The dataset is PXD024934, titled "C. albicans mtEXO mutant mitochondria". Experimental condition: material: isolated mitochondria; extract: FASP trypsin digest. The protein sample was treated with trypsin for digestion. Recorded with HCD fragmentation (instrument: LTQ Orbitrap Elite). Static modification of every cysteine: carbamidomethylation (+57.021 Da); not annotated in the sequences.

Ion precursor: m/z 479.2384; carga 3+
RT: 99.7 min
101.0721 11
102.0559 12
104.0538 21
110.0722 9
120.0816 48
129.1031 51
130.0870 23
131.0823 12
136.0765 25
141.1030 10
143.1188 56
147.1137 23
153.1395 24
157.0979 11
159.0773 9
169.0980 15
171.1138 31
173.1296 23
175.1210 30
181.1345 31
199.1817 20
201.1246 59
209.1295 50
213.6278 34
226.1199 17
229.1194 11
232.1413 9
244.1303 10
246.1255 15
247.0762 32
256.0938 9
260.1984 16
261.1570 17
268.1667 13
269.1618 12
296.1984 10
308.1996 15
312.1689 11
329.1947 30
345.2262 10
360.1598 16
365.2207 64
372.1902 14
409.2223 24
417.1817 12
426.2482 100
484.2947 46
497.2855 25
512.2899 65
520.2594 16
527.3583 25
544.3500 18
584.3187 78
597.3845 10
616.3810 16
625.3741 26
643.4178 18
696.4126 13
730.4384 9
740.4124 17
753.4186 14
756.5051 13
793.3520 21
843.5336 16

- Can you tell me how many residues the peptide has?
  13 residues long.

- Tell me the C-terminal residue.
  K, that is, lysine.

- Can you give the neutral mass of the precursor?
  It comes to 1434.693 Da, via (m/z − 1.00728) × 3.

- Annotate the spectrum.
  143.1188 [a2] | 129.1031 [y1-H2O] | 171.1138 [b2] | 147.1137 [y1] | 130.0870 [y1-NH3] | 793.3520 [y7] | 104.0538 [Imm-M] | 261.1570 [y2] | 360.1598 [y6-NH3^2+] | 520.2594 [y4] | 372.1902 [y3-NH3] | 417.1817 [b4] | 131.0823 [y2^2+] | 102.0559 [Imm-E] | 101.0721 [Imm-Q] | 244.1303 [y2-NH3]

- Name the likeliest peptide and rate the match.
  AVMDLLGSEMQNK
How sure: firm

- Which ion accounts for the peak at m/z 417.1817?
  Peak at m/z 417.1817, assigned b4: the first 4 residues (AVMD), charge 1+.

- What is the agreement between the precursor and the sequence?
  m/z (calc) = 479.2355; error = +6.0 ppm.

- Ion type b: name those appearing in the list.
  b2 and b4.